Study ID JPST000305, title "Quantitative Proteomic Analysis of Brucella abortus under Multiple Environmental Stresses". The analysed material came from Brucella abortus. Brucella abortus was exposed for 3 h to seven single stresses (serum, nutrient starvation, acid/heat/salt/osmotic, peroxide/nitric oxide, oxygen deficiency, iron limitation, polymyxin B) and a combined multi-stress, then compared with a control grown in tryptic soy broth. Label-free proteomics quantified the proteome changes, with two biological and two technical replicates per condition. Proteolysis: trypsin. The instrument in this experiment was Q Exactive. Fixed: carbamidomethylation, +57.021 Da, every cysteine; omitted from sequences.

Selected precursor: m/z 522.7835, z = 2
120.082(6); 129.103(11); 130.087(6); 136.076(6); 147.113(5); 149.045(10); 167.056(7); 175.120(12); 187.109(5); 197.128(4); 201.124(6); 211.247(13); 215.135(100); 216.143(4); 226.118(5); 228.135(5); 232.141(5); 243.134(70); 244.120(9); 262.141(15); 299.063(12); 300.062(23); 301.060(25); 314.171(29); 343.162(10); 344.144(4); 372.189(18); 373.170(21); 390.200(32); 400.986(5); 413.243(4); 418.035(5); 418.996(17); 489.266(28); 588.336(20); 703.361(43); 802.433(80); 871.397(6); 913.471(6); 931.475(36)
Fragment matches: 129.103 -> y1-H2O; 130.087 -> y1-NH3; 147.113 -> y1; 228.135 -> VQ internal; 243.134 -> b2; 262.141 -> y2; 314.171 -> VDV internal; 343.162 -> VQD internal; 344.144 -> EVD internal; 372.189 -> y3-H2O; 373.170 -> y3-NH3; 390.200 -> y3; 413.243 -> VDVV internal; 489.266 -> y4; 588.336 -> y5; 703.361 -> y6; 802.433 -> y7; 913.471 -> y8-H2O; 931.475 -> y8
Best match: IEVDVVQDK
Estimated probability: 99%
Modified residues: none; Calculated monoisotopic mass: 1043.5499 Da; Mass error: +2.4 ppm; Explained intensity: 61%; Order not shown by the fragments: none